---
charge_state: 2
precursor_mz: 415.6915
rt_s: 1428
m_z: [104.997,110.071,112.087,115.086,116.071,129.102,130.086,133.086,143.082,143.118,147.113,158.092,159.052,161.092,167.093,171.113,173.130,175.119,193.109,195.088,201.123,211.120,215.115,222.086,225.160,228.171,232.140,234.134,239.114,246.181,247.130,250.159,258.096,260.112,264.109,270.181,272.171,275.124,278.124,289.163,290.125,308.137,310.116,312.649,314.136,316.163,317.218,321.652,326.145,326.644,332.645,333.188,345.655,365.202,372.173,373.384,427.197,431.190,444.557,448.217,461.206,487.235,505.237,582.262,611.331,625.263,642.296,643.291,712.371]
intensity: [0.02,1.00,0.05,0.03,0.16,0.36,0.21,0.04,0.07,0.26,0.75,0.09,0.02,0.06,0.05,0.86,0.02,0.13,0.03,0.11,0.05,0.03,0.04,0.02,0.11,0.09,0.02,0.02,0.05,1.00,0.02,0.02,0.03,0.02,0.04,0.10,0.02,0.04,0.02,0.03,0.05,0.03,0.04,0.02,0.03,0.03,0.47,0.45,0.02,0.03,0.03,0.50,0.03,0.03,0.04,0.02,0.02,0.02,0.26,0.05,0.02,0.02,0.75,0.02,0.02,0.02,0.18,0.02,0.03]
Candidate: STHGDTGR
Probability correct: 0.99
PTMs: none
Elemental formula: C31H51N13O14
Monoisotopic mass: 829.3678 Da
Bond coverage: 7 of 7
Precursor neutral mass: 829.368 Da
Specificity: one end was not made by the enzyme
Residues whose order the peaks leave open: none
Ions assigned:
175.119	y1
232.140	y2
333.188	y3
448.217	y4
505.237	y5
642.296	y6
321.652	y6++
372.173	y7++
326.145	b3
158.092	y1-NH3
215.115	y2-NH3
316.163	y3-NH3
431.190	y4-NH3
312.649	y6-H2O++
308.137	b3-H2O
161.092	a2
310.116	internal HGD
110.071	immonium H
112.087	immonium R-NH3

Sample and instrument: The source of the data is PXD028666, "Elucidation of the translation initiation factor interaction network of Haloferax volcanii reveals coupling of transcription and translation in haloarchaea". Organism: Haloferax volcanii. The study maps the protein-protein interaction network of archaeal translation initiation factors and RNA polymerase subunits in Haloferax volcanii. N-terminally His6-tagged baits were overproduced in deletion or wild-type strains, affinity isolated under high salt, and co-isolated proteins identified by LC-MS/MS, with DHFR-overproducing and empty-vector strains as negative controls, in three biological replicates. Sample conditions: material: cytoplasmic extract, nickel affinity eluate; extract: His6-tag co-affinity isolation, tryptic digest. The digest was prepared with trypsin. Spectra were acquired by HCD fragmentation; the instrument was LTQ Orbitrap Velos.